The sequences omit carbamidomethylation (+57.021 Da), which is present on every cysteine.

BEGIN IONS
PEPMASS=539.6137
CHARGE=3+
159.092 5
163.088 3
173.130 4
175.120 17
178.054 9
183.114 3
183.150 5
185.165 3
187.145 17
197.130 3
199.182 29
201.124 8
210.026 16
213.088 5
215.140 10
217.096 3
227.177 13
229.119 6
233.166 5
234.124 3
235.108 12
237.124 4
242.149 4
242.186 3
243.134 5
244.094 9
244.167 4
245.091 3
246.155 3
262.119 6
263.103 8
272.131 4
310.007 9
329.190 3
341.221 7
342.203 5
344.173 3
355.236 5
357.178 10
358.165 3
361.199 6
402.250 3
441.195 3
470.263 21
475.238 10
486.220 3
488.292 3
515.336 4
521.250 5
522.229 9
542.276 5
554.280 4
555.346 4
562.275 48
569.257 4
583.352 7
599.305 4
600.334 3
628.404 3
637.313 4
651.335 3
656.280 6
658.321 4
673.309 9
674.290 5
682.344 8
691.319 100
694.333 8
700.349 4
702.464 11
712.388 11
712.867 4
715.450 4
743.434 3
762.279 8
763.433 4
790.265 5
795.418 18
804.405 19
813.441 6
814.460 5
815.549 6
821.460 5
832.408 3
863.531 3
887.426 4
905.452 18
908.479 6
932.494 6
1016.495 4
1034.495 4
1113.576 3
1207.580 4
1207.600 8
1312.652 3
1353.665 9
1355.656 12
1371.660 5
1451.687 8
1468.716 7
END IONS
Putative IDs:
- IIQDIETIESNWR 99%
Modified residues: none
Matched intensity: 53%
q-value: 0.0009
Peak identities: 175.120 (y1), 361.199 (y2), 475.238 (y3), 562.275 (y4), 691.319 (y5), 804.405 (y6), 905.452 (y7), 1034.495 (y8), 227.177 (b2), 355.236 (b3), 470.263 (b4), 583.352 (b5), 712.388 (b6), 813.441 (b7), 344.173 (y2-NH3), 673.309 (y5-H2O), 674.290 (y5-NH3), 1016.495 (y8-H2O), 199.182 (a2), 187.145 (int. TI-CO), 197.130 (int. TI-H2O), 201.124 (int. DI-CO), 215.140 (int. TI), 229.119 (int. DI), 242.149 (int. IQ), 243.134 (int. IE), 244.094 (int. QD), 357.178 (int. IQD), 358.165 (int. DIE), 486.220 (int. QDIE), 159.092 (Imm-W)

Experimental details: Sampled organism(s): Homo sapiens. For digestion, trypsin was used. Data acquired on Orbitrap Exploris 480. These are deconvoluted peaks, so an ion of higher charge, the precursor included, can appear at its 1+ m/z.